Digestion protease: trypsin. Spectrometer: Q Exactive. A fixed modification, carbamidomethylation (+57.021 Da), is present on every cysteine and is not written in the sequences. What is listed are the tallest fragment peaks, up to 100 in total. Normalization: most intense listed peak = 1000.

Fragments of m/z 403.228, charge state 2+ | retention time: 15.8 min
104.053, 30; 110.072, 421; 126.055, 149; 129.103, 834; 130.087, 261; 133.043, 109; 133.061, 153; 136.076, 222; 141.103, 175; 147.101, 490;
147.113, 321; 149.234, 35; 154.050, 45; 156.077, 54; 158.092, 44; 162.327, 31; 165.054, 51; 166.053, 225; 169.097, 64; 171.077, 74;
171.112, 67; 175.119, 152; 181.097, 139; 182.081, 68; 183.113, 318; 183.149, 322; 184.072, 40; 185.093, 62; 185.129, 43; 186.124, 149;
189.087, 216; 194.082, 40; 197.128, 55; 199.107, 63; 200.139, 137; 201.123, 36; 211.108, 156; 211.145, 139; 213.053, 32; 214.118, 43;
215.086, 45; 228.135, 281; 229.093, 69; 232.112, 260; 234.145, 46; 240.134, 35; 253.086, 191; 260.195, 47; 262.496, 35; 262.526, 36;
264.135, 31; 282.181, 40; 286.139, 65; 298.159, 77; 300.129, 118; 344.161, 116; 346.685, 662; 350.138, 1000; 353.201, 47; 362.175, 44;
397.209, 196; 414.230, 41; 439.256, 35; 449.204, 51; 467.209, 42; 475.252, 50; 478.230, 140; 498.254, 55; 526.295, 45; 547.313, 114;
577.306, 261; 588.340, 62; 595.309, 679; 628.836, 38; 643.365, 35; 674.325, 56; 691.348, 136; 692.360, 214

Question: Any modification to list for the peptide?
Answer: No modification to report.

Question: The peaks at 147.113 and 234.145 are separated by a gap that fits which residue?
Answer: The interval measures 87.032 and matches serine (S), residue mass 87.032.

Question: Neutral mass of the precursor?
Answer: 804.441 Da [(m/z − 1.00728) × 2].

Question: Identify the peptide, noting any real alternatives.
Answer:
- IPPTYSK 0.90

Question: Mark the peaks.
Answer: 129.103 is y_1-H2O | 130.087 is y_1-NH3 | 136.076 is imm Y | 147.113 is y_1 | 183.149 is a_2 | 211.145 is b_2 | 234.145 is y_2 | 298.159 is y_5²⁺ | 344.161 is internal-PTY-H2O | 346.685 is y_6²⁺ | 362.175 is internal-PTY | 397.209 is y_3 | 449.204 is internal-PTYS | 498.254 is y_4 | 595.309 is y_5 | 692.360 is y_6

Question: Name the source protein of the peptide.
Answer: Ribulose bisphosphate carboxylase large chain (rbcL, P0C512), residues 140 to 146; it is shared, with other genes numbering 5.

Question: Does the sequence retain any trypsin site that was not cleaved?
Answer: There are none.